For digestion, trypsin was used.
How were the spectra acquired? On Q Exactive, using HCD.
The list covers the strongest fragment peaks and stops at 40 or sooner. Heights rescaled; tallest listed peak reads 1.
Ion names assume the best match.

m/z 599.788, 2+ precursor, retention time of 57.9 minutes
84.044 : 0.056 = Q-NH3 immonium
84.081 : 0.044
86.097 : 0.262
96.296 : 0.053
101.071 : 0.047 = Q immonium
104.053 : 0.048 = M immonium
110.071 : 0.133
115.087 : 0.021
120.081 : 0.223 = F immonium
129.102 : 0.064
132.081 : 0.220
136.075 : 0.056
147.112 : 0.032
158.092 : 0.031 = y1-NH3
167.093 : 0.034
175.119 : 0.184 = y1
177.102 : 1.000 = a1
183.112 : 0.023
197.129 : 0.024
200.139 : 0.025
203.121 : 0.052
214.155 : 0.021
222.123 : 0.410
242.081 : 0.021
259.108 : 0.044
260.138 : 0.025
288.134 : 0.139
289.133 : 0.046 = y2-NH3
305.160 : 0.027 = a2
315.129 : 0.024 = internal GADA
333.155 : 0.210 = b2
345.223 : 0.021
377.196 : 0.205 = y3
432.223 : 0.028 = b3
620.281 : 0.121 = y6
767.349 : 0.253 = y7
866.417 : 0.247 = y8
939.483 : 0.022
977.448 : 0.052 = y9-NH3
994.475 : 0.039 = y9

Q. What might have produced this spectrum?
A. [Carbamidomethyl]-FQVFGADAMR
Confidence: 0.90
Other possibilities: none in contention